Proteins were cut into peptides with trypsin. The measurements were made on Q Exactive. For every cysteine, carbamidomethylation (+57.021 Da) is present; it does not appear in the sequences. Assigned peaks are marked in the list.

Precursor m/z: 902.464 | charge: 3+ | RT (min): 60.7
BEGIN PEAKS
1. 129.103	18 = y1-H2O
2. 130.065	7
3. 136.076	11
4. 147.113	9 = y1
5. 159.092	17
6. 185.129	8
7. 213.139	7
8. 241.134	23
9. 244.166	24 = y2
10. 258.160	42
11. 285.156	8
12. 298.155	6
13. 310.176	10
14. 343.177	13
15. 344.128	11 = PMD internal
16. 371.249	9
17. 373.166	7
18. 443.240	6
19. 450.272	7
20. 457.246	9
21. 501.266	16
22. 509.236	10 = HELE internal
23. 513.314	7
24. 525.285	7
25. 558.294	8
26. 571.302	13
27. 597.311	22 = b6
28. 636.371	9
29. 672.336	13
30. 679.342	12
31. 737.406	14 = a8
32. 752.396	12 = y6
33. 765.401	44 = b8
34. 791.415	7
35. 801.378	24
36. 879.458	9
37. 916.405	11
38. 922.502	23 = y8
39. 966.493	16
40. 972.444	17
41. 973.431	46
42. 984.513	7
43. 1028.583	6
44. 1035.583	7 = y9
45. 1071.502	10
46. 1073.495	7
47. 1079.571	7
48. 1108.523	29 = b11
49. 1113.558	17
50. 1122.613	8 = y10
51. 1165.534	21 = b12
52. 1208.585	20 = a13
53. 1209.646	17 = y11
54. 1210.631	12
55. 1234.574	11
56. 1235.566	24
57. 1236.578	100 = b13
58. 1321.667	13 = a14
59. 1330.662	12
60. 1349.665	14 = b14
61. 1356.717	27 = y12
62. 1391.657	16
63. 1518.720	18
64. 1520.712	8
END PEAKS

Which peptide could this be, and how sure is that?
SARPGQPAPMDGAIFSSLGLHELEPK 99%

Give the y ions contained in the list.
y1, y2, y6, y8, y9, y10, y11 and y12.

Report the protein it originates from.
TRAP transporter substrate-binding protein DctP (FUT82_07170, A0AAE6ITT1, Treponema phagedenis), residues 81 to 106; number of other genes with the same peptide: 1.

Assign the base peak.
mz=1236.578; ion=b13; description=the first 13 residues (SARPGQPAPMDGA), charge 1+